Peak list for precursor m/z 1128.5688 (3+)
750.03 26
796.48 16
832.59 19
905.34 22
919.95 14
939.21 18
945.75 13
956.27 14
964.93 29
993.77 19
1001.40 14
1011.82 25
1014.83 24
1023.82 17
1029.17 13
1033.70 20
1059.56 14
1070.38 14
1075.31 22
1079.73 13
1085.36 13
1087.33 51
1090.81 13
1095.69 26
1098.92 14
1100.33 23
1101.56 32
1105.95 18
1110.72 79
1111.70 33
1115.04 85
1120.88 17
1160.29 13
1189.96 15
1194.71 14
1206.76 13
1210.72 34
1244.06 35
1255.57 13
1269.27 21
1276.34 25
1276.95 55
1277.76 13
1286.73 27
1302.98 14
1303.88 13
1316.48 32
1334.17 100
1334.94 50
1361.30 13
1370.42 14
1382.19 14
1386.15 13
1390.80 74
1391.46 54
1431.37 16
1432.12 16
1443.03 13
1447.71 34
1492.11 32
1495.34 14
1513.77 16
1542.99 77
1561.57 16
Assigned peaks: 1079.73 (y9) | 1033.70 (y19^2+) | 1276.95 (y23^2+) | 1334.17 (y24^2+) | 1390.80 (y25^2+) | 1001.40 (b18^2+) | 1447.71 (b26^2+ or y26^2+)
Candidate: LDDFLLDNQDEDSIAALISN[+0.9840]TILEHPIETK
Posterior probability: 0.25
Lower-ranked matches: LDDFLLDN[+0.9840]QDEDSIAALISNTILEHPIETK, 0.10; LDDFLLDNQ[+0.9840]DEDSIAALISNTILEHPIETK, 0.05; another sequence or form, 0.60
The peaks do not settle the modification site.
Precursor neutral mass: 3382.685 Da

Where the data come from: Sample from Selaginella moellendorffii. Sample details: run type: fraction series; material: green tissue; extract: native protein extract, size exclusion chromatography; fraction: SEC fraction 12. Digestion: trypsin. Run on Orbitrap Fusion Lumos. The fragment scans are low resolution (about ±0.5 m/z).